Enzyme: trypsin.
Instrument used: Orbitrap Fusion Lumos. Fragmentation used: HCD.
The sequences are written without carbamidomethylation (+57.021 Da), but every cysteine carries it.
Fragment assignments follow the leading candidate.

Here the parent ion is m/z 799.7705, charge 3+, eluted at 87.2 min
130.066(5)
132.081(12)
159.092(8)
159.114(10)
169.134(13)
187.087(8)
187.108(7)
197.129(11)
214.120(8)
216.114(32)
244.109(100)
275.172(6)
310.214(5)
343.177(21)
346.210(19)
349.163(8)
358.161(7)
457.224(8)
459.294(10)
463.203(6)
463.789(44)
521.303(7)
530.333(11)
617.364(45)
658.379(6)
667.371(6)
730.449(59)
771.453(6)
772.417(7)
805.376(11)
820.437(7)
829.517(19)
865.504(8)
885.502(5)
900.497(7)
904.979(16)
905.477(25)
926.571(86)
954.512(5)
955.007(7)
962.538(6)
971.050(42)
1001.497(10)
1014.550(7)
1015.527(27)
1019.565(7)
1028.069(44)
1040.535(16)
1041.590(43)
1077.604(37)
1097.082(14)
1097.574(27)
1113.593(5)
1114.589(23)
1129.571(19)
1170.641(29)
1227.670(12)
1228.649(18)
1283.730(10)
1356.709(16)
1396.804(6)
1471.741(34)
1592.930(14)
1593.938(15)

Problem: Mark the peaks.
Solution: 275.17 y2 +QK, 346.21 y3 +A, 459.29 y4 +I, 530.33 y5 +A, 617.36 y6 +S, 730.45 y7 +L, 829.52 y8 +V, 926.57 y9 +P, 463.79 y9++, 1041.59 y10 +D, 521.30 y10++, 1170.64 y11 +E, 1283.73 y12 +L, 1396.80 y13 +L, 1592.93 y15 +PV, 865.50 y16++ +H, 971.05 y18++ +PN, 1028.07 y19++ +N, 1077.60 y20++ +V, 244.11 b2 +GW, 343.18 b3 +V, 457.22 b4 +N, 805.38 b7 +PNH, 1001.50 b9 +PV, 1114.59 b10 +L, 1227.67 b11 +L, 1356.71 b12 +E, 1471.74 b13 +D, 962.54 y18-NH3++, 1019.57 y19-NH3++, 216.11 a2, 169.13 int(PV-CO), 197.13 int(PV), 214.12 int(VN), 310.21 int(PVL), 349.16 int(PNH), 358.16 int(LED), 463.20 int(NPNH), 667.37 int(PVLLED), 159.09 imm(W), 1593.94 y15 M+1

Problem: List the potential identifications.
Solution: {"GWVNPNHPVLLEDPVLSAIAQK": 0.99}